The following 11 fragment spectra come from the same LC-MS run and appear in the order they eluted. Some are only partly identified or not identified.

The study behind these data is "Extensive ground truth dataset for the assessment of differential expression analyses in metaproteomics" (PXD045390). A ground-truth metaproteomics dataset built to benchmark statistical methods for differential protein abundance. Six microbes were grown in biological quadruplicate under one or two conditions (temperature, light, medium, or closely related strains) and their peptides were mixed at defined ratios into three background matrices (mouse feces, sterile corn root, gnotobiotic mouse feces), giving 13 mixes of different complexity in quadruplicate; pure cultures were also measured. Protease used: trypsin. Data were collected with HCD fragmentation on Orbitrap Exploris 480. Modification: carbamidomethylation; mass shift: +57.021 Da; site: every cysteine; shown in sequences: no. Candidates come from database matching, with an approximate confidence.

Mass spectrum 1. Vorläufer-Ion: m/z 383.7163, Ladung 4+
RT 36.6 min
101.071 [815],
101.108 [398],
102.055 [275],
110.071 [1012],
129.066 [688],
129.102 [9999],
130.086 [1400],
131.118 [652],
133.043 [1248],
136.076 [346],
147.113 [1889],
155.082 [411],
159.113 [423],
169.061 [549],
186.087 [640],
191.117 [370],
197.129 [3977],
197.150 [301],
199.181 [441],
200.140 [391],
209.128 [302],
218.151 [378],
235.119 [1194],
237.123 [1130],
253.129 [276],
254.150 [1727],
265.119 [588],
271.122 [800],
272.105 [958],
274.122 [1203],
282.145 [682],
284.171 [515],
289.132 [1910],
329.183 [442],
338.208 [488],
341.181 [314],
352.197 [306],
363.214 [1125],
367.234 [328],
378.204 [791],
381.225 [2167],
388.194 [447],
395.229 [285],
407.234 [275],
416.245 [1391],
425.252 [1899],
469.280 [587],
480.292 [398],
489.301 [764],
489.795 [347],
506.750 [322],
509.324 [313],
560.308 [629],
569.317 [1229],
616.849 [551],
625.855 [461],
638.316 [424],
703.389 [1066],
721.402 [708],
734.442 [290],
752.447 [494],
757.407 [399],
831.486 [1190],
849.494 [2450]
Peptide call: not identified

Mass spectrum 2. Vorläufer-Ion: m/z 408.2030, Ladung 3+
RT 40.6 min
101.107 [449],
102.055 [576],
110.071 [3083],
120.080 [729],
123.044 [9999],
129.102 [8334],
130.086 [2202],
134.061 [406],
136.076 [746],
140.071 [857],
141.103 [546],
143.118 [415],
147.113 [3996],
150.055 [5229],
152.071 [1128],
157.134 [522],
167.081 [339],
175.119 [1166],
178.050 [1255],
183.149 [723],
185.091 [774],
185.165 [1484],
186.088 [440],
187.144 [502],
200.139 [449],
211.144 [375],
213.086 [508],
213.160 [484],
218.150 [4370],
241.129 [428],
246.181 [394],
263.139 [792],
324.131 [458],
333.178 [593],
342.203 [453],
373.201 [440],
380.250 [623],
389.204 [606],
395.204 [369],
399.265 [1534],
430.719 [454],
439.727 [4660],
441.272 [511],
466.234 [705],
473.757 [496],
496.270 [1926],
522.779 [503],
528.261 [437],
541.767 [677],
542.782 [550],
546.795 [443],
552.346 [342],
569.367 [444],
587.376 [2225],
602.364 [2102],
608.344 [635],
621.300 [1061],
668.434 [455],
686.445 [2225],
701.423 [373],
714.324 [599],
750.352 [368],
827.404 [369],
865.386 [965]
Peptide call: none found

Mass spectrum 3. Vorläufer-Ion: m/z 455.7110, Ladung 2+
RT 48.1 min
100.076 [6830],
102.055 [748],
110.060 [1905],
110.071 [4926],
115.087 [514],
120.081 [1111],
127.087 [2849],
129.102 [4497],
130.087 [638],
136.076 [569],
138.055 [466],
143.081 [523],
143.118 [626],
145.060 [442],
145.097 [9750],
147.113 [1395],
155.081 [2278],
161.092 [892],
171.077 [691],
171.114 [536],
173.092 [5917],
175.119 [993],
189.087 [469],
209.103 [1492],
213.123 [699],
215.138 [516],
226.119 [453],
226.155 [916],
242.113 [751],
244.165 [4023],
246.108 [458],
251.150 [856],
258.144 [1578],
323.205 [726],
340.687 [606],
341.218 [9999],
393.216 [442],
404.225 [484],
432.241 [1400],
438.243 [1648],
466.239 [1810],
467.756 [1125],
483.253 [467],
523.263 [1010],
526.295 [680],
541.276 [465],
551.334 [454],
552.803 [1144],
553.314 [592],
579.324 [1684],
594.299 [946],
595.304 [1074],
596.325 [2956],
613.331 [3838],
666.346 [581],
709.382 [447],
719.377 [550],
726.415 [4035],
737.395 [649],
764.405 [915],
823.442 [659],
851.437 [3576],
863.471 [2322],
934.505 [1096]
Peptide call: no confident match
Part of the spectrum fits: ATSGLAHLSANPPK, charge 3, m/z 455.25; its peaks: 147.11 y1, 173.09 b2, 244.17 y2, 341.22 y3, 526.30 y5, 613.33 y6, 726.42 y7, 863.47 y8, 934.51 y9

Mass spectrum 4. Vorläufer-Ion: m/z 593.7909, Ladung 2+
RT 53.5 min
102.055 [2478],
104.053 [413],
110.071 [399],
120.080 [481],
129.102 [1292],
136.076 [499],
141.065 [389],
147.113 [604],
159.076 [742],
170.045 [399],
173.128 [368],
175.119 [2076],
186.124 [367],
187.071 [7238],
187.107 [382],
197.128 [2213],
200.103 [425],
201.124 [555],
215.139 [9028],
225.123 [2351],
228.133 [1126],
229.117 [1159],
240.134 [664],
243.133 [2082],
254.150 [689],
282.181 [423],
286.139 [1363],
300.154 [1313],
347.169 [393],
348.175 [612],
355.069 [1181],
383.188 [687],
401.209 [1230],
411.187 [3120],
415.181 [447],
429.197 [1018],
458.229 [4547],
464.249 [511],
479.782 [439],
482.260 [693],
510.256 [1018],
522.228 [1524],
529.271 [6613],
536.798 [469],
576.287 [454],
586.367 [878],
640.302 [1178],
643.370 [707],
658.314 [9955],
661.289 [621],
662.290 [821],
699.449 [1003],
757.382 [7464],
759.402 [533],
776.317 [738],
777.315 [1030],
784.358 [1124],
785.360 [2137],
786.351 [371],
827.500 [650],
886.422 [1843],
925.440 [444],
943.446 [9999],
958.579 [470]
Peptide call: unassigned
Part of the spectrum fits: ELGEVEAGPER, charge 2, m/z 593.29; its peaks: 175.12 y1, 243.13 b2, 300.15 b3, 429.20 b4, 529.27 y5, 658.31 y6, 757.38 y7, 886.42 y8, 943.45 y9

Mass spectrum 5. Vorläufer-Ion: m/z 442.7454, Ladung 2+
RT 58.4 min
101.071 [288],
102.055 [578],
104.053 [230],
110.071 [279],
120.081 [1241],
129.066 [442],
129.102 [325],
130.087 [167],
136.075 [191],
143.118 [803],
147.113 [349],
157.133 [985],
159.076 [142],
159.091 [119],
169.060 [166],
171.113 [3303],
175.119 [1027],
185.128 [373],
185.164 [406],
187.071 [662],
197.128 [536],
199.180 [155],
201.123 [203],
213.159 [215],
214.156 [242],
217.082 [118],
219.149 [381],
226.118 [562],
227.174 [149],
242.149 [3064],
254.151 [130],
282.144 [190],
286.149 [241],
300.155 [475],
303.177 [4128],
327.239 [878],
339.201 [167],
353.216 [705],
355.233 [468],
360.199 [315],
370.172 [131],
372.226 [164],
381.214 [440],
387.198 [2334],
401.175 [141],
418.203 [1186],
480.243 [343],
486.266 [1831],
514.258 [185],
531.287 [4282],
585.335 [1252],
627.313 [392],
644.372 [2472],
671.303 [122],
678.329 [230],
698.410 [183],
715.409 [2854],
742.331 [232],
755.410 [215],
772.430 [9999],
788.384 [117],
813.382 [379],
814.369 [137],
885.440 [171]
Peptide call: EGLVVPDR
Conf.: probable
Identified fragments: 175.12 y1, 387.20 y3, 486.27 y4, 585.34 y5, 187.07 b2, 300.16 b3, 370.17 y3-NH3, 169.06 b2-H2O, 282.14 b3-H2O, 381.21 b4-H2O, 102.06 a1, 159.08 a2

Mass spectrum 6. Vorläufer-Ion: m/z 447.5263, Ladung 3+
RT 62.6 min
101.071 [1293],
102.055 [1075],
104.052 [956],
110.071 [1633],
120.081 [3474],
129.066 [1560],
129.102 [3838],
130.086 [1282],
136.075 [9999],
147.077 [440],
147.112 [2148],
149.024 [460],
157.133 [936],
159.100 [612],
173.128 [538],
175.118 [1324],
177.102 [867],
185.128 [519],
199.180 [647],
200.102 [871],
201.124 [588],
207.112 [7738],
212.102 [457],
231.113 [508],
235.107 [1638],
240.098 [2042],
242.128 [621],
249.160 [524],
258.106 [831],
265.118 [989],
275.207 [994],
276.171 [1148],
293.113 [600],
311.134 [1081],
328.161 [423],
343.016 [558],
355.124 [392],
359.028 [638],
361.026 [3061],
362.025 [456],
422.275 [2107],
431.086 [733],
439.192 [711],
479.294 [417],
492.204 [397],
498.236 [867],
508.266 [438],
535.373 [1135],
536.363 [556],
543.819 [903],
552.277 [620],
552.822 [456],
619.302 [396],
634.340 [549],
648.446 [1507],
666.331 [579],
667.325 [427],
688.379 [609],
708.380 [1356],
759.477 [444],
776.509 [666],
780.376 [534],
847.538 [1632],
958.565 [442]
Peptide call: none found

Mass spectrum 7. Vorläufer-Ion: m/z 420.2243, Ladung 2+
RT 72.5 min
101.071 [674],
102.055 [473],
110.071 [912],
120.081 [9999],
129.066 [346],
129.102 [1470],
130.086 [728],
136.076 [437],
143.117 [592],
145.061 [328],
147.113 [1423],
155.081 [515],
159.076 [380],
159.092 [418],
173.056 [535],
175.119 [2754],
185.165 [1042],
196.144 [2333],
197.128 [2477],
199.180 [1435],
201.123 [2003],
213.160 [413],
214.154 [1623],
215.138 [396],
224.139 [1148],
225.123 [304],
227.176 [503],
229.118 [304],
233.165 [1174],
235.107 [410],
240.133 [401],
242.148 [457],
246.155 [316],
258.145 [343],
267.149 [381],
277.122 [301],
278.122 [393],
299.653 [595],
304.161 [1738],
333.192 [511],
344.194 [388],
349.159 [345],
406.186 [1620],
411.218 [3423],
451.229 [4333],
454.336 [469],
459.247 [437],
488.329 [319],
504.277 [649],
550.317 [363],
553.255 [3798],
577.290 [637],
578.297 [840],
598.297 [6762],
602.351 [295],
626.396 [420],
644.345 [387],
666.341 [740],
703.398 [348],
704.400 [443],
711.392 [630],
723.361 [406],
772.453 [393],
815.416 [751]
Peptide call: no reliable match

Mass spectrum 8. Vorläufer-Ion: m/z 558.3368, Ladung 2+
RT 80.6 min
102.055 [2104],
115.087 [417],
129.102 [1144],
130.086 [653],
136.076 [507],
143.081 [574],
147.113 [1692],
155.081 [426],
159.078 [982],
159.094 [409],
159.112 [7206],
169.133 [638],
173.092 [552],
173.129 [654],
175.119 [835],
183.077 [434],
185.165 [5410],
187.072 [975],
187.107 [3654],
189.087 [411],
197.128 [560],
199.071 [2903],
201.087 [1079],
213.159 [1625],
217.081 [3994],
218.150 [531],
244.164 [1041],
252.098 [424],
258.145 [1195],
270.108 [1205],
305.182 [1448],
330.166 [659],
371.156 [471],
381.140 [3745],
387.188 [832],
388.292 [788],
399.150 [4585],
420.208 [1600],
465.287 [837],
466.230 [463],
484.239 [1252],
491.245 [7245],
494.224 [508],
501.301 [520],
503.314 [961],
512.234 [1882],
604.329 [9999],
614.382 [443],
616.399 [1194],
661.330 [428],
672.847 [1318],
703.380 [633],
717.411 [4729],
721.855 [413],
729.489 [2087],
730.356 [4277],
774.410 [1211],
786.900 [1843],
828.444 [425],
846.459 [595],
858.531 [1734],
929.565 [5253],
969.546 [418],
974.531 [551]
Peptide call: SVAELIDKLK
Conf.: probable
Identified fragments: 147.11 y1, 388.29 y3, 503.31 y4, 616.40 y5, 729.49 y6, 858.53 y7, 929.57 y8, 465.29 y8²⁺, 187.11 b2, 258.15 b3, 387.19 b4, 129.10 y1-H2O, 130.09 y1-NH3, 159.11 a2, 102.06 Imm-E

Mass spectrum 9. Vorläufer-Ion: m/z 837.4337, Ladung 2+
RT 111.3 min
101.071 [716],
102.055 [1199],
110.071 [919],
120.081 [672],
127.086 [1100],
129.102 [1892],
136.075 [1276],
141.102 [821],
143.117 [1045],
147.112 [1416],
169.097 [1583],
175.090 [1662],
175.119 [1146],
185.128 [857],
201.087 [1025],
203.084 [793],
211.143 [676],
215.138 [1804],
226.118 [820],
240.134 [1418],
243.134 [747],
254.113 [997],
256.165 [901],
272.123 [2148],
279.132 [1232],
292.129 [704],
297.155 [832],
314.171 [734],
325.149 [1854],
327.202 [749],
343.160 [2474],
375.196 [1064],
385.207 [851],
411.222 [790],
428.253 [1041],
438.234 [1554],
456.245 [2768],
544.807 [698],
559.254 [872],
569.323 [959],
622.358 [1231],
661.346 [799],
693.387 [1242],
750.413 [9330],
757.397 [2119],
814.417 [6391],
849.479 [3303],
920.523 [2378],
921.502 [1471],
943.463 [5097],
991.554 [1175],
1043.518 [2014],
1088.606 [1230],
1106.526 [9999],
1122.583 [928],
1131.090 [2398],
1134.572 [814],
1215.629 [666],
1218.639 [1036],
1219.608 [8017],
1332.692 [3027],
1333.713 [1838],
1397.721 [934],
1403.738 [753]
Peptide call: unknown
Part of the spectrum fits: AMENLLQKDPSINVIHTINEPAAVGAYQALK, charge 4, m/z 837.95; its peaks: 147.11 y1, 203.08 b2, 559.25 b5, 622.36 y5, 750.41 y7, 849.48 y8, 920.52 y9, 991.55 y10, 1043.52 b9, 1088.61 y11

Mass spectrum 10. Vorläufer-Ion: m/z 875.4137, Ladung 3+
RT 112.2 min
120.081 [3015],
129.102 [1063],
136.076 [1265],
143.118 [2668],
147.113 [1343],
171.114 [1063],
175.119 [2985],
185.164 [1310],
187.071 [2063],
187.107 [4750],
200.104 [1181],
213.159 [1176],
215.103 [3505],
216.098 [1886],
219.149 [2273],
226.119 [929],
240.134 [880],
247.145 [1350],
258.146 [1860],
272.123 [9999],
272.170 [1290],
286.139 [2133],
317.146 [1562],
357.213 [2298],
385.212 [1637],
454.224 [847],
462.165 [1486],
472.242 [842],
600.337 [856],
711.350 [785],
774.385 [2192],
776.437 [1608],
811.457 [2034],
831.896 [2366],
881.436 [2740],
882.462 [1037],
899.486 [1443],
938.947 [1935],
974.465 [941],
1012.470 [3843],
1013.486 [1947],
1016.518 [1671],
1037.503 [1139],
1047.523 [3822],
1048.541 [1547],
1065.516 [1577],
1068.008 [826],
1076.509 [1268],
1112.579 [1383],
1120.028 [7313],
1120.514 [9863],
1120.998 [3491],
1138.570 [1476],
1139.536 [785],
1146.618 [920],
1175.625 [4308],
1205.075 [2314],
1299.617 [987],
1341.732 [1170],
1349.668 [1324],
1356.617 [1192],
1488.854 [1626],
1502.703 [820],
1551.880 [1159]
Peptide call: not identified

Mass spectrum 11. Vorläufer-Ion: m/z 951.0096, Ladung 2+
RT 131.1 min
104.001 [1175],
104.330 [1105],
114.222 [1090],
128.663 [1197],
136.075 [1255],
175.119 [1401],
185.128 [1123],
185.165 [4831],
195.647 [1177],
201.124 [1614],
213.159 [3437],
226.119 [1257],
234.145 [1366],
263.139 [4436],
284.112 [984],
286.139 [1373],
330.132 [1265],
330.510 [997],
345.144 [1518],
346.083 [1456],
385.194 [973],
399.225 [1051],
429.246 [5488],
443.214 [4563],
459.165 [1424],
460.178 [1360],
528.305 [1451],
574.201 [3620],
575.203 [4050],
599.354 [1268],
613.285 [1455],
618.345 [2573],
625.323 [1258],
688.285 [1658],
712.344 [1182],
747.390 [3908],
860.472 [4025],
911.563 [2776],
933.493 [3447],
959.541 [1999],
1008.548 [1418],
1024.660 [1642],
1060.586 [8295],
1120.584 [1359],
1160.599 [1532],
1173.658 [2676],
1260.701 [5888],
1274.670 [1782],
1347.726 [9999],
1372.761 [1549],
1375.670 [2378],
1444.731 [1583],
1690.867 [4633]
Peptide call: not identified